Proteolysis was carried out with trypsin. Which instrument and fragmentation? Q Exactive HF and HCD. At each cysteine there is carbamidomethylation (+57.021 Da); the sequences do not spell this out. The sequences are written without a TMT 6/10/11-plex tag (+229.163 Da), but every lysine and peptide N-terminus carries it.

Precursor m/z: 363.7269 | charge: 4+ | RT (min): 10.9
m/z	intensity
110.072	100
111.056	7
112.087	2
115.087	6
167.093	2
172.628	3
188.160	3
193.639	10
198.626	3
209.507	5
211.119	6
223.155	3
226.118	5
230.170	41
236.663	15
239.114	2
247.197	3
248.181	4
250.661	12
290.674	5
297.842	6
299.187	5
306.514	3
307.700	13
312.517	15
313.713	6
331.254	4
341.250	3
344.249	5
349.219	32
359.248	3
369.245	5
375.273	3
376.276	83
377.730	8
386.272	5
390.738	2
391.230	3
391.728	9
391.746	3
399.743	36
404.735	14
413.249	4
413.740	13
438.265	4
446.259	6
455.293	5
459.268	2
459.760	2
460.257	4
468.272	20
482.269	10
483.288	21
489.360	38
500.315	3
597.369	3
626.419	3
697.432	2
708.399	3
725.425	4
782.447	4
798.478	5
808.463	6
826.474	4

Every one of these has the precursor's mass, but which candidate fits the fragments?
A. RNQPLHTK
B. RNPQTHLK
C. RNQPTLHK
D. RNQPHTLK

B. The b and y ions that match come to 7 for A, 14 for B, 10 for C and 8 for D.

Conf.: 99%
Assigned peaks:
Imm-H: 110.072
Imm-R-NH3: 112.087
b1²⁺: 193.639
internal-TH-CO: 211.119
internal-PQ: 226.118
cleaved tag: 230.170
internal-TH: 239.114
b2²⁺: 250.661
b3-NH3²⁺: 290.674
b3²⁺: 299.187
y3²⁺: 313.713
y1-NH3: 359.248
y1: 376.276
b1: 386.272
b5-H2O²⁺: 404.735
b5²⁺: 413.740
b6²⁺: 482.269
b2-NH3: 483.288
y2: 489.360
b2: 500.315
b3: 597.369
y3: 626.419
a4: 697.432
b4-NH3: 708.399
b4: 725.425
a5: 798.478
b5-H2O: 808.463
b5: 826.474